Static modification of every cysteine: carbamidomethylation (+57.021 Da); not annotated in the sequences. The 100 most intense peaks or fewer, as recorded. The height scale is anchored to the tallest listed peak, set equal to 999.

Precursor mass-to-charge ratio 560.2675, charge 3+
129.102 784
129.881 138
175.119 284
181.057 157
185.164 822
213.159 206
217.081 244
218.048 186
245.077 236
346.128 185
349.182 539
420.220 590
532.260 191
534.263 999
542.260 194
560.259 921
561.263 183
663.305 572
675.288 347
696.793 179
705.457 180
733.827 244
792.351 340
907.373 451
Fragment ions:
- y(1), 175.119
- a(2), 185.164
- b(2), 213.159
- int DT, 217.081
- int DE, 245.077
- y(3), 349.182
- y(4), 420.220
- y(5), 534.263
- y(6), 663.305
- y(13)++, 733.827
- y(7), 792.351
- y(8), 907.373
Sequence: VLKNDTTDEENASSR, probability 0.99
Mods: none
Molecular formula: C66H111N21O30
Calculated mass: 1677.7806 Da
Error: +0.1 ppm
Explained intensity: 60%
Bonds covered: 8 of 14
Observed mass: 1677.781 Da
Residues whose order the peaks leave open: V1-L2, K3-T7

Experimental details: The biological material was derived from Arabidopsis thaliana. Sample details: material: flowers, immunoprecipitated. The protein sample was treated with trypsin for digestion. Note that the instrument was Q Exactive.